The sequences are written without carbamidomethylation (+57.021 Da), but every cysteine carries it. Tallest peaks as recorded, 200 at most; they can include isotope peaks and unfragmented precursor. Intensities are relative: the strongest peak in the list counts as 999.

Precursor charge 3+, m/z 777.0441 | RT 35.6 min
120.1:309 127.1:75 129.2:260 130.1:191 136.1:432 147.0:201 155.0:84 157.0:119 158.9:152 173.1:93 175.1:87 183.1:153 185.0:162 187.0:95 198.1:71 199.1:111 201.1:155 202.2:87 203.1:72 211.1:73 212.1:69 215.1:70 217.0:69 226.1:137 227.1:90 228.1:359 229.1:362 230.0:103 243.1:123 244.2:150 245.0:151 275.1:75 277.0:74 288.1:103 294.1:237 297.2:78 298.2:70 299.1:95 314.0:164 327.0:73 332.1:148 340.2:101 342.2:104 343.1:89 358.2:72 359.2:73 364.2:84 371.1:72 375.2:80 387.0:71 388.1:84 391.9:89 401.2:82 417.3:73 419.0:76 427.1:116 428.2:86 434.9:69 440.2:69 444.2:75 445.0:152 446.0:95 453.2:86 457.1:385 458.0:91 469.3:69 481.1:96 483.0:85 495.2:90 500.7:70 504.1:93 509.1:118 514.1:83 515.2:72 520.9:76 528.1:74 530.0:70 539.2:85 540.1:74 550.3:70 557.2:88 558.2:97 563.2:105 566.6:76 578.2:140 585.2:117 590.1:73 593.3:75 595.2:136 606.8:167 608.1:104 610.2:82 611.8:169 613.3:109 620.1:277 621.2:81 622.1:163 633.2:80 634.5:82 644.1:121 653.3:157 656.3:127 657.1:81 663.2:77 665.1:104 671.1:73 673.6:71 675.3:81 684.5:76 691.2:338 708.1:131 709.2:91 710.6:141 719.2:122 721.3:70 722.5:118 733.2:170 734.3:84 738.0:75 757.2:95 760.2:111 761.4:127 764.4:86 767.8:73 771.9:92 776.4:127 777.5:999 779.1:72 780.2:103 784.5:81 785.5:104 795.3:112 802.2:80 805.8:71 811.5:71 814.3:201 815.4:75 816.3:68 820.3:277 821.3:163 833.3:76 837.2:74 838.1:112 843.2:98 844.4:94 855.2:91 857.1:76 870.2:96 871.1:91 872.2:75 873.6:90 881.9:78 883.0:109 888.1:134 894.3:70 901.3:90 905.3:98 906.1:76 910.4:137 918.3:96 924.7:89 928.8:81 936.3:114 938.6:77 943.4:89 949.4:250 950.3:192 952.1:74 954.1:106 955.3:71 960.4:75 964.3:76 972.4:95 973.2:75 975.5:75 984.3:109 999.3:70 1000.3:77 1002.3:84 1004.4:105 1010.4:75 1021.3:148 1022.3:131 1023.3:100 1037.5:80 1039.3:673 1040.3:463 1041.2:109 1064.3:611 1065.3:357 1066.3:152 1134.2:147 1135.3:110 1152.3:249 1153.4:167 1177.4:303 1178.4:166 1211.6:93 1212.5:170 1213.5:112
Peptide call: GPAPSANIESDIIDESLYYFK, probability 0.99
Modified residues: none
Elemental formula: C106H157N23O36
Precursor mass error: -2.4 ppm
Backbone bonds with an ion: 16 of 20
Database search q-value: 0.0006
Neutral mass: 2328.110 Da
Fragment matches:
120.1 → imm F
136.1 → imm Y
147.0 → y_1
155.0 → b_2
229.1 → y_3++
294.1 → y_2
457.1 → y_3
458.0 → y_3 iso1
481.1 → b_6
595.2 → b_7
620.1 → y_4
621.2 → y_4 iso1
691.2 → b_14++ or b_8-NH3
708.1 → b_8
733.2 → y_5
734.3 → y_5 iso1
820.3 → y_6
821.3 → y_6 iso1
837.2 → b_9
949.4 → y_7
950.3 → y_7 iso1
960.4 → y_16++
1039.3 → b_11
1040.3 → b_11 iso1
1064.3 → y_8
1065.3 → y_8 iso1
1152.3 → b_12
1153.4 → b_12 iso1
1177.4 → y_9
1178.4 → y_9 iso1

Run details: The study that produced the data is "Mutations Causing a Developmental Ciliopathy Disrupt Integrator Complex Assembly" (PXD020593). Species listed for the study: Drosophila melanogaster and Homo sapiens. Sample conditions: strain: S2. The digesting enzyme was trypsin. Instrument of acquisition: Orbitrap Fusion. Expect fragment mass errors of up to 0.5 m/z.